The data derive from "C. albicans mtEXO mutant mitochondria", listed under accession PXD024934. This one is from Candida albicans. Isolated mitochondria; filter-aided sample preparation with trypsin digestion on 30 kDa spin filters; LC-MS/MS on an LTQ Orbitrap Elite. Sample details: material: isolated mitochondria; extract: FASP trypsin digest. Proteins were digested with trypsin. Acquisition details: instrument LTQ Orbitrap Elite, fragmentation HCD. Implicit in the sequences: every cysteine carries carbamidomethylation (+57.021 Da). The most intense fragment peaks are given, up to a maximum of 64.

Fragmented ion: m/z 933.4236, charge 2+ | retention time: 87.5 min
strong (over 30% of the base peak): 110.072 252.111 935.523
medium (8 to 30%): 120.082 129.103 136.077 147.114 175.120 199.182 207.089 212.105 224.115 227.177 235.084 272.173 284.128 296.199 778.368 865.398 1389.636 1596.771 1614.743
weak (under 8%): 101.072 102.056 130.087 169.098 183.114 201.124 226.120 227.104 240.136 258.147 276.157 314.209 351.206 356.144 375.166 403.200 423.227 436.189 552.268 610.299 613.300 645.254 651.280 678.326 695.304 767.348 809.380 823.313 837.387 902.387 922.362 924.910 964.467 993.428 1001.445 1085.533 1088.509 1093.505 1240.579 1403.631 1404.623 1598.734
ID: HNPNYFEVSPEEFEK
Conf.: confident, 99%
PTMs: none | Molecular formula: C85H116N20O28 | Precursor neutral mass: 1864.833 Da | Order not shown by the fragments: H1-N2, P3-N4, P10-E11
Matched peaks:
147.114,y1
276.157,y2
423.227,y3
552.268,y4
778.368,y6
865.398,y7
964.467,y8
1093.505,y9
1240.579,y10
1403.631,y11
1614.743,y13
252.111,b2
902.387,b7
1001.445,b8
129.103,y1-H2O
130.087,y1-NH3
258.147,y2-H2O
235.084,b2-NH3
224.115,a2
924.910,p-NH3++
212.105,internal-NP
227.104,internal-PE
356.144,internal-PEE
375.166,internal-PNY
651.280,internal-PNYFE
102.056,E immonium
110.072,H immonium
120.082,F immonium
136.077,Y immonium
1404.623,y11 13C
Likely co-fragmented peptide: IISYPADIAVEEECEK/2 at m/z 933.45, with b2 227.177, b3 314.209, y3 436.189, y6 823.313, y8 993.428, y12 1389.636